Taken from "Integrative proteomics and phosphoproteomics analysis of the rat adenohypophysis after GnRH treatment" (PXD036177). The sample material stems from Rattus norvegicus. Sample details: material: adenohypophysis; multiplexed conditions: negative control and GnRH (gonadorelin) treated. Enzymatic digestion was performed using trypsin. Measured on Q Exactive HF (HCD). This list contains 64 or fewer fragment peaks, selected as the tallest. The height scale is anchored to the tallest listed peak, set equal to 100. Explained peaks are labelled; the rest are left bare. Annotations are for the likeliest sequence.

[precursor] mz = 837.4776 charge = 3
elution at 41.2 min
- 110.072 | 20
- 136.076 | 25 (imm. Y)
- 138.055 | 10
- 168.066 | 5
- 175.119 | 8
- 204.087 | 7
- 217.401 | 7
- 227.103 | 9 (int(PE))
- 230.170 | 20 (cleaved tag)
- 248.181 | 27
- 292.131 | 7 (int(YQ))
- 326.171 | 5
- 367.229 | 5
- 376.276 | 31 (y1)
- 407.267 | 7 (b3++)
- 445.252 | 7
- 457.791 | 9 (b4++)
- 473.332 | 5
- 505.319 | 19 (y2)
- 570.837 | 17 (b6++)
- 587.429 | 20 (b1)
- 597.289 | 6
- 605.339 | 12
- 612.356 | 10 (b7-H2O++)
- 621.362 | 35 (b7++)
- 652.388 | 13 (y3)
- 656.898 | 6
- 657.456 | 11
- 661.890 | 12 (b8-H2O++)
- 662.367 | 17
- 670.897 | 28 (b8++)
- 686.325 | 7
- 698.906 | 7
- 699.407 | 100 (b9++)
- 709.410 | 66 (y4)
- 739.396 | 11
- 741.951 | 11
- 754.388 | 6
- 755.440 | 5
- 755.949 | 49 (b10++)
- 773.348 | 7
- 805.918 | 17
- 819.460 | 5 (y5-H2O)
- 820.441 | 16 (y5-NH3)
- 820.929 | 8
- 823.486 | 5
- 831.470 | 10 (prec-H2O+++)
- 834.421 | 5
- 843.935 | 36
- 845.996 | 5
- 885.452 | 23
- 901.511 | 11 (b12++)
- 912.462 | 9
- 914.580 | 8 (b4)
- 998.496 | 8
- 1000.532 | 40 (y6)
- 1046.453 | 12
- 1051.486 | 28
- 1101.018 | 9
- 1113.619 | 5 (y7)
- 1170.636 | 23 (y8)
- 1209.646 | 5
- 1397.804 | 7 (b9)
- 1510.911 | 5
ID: [+229.1629]-K[+229.1629]PETPETVGIYQGFEK[+229.1629] 99%
Elemental formula: C107[13C]12H187N22[15N]3O33
Theoretical neutral mass: 2509.4037 Da
Precursor error: +2.9 ppm
Intensity explained: 61%
Backbone bonds with an ion: 12 of 15
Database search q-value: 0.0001
Taxon: Rattus norvegicus
Measured neutral mass: 2509.411 Da